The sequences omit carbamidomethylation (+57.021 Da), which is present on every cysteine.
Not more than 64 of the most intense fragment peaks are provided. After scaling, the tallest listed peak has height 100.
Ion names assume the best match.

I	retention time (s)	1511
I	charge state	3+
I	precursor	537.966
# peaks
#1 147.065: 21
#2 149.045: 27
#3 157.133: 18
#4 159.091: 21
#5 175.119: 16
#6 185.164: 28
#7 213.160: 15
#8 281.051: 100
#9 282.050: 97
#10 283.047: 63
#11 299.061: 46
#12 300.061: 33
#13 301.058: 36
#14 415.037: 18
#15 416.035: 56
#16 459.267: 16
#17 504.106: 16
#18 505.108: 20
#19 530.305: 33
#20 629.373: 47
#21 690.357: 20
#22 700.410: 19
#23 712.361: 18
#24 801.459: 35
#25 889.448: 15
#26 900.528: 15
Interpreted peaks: 175.119 = y1, 459.267 = y4, 530.305 = y5, 629.373 = y6, 700.410 = y7, 801.459 = y8, 900.528 = y9, 213.160 = b2, 712.361 = b7, 185.164 = a2
Leading candidate: VIGQNEAVTAVANAVR (99%)
Modified residues: none
Elemental formula: C68H118N22O23
Calculated monoisotopic mass: 1610.8740 Da
Matched intensity: 29%
Measured neutral mass: 1610.876 Da

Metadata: The sample: material: biological traces on historical clothing; extract: SDS-PAGE single band, trypsin digest. The digesting enzyme was trypsin. Instrument | Orbitrap Astral.